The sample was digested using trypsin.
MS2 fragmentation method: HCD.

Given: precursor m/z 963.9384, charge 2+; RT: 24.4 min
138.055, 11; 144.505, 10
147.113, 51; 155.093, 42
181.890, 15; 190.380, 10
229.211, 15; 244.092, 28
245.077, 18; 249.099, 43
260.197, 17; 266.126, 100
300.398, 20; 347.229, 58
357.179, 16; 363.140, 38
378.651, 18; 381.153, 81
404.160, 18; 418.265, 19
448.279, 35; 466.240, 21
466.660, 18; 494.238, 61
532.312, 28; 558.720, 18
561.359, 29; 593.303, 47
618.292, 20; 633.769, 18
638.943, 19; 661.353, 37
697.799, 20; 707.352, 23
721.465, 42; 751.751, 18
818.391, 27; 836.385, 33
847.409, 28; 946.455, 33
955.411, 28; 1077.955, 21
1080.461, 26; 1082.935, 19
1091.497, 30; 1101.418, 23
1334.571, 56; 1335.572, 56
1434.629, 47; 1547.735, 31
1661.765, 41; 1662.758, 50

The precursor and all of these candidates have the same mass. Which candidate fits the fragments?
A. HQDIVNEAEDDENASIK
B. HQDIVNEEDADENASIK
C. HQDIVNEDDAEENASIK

B. b and y ion matches: 16 for A, 18 for B and 16 for C.

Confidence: 0.99
Ion assignments: 147.113 [y1 +K] | 260.197 [y2 +I] | 347.229 [y3 +S] | 418.265 [y4 +A] | 532.312 [y5 +N] | 661.353 [y6 +E] | 847.409 [y8 +AD] | 1091.497 [y10 +ED] | 1334.571 [y12 +NE] | 1661.765 [y15 +DIV] | 266.126 [b2 +HQ] | 381.153 [b3 +D] | 494.238 [b4 +I] | 593.303 [b5 +V] | 707.352 [b6 +N] | 836.385 [b7 +E] | 1080.461 [b9 +ED] | 633.769 [b11²⁺ +AD] | 249.099 [b2-NH3] | 363.140 [b3-H2O] | 818.391 [b7-H2O] | 466.240 [a4] | 955.411 [prec-NH3²⁺] | 244.092 [QD internal] | 245.077 [ED internal] | 357.179 [QDI internal] | 1335.572 [y12 M+1] | 1662.758 [y15 M+1]